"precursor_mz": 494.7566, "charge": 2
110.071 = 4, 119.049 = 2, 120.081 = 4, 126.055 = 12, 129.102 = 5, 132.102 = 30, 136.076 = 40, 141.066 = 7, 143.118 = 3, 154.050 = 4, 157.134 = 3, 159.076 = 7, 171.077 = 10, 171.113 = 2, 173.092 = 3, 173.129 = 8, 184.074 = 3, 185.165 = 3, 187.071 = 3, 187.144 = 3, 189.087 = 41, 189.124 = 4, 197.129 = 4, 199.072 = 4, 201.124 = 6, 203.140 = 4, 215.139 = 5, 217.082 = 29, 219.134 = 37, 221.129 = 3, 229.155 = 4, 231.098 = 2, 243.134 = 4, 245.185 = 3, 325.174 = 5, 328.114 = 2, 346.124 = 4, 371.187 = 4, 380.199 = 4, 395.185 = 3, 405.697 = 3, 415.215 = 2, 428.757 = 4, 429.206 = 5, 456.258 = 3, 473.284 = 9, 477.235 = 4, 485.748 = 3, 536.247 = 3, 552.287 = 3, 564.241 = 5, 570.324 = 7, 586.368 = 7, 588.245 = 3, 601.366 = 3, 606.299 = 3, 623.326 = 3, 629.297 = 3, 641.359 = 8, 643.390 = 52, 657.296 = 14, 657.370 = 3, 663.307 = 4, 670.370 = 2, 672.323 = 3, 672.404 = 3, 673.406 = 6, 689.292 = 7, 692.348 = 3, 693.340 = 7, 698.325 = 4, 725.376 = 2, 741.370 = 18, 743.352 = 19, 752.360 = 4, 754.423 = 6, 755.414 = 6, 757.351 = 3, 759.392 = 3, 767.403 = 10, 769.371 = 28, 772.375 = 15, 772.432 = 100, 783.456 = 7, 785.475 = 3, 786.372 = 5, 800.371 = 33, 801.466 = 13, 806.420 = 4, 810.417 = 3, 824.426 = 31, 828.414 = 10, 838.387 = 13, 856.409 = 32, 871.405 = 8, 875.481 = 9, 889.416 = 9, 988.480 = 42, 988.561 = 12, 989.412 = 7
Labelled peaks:
ion	m/z
y1	132.10
y2	203.14
y4	473.28
y5	586.37
y6	643.39
y7	772.43
b2	217.08
b3	346.12
b7	786.37
b8^2+	429.21
y4-NH3	456.26
y7-H2O	754.42
b2-H2O	199.07
b3-H2O	328.11
a2	189.09
precursor-H2O^2+	485.75
Best candidate: SEEGLRNAL
Certainty: 99%
Modified residues: none | Chemical formula: C40H69N13O16 | Calculated monoisotopic mass: 987.4985 Da | Explained intensity: 31% | Organism: Homo sapiens | Stretches of unproven order: S1-E2, R6-N7

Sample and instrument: Biological source: Homo sapiens. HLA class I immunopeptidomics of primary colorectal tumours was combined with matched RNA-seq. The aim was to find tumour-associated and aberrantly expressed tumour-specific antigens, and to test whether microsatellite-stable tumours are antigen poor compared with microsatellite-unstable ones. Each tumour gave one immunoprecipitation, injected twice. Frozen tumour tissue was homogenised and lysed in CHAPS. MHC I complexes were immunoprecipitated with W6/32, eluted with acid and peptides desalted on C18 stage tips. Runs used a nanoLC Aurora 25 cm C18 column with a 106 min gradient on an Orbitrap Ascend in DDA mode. Sample conditions: material: primary tumor tissue (colon); clinical group: colorectal adenocarcinoma; extract: HLA class I peptides (W6/32 immunoprecipitation). There was no protease digestion in this experiment. Analysis was carried out on Orbitrap Ascend.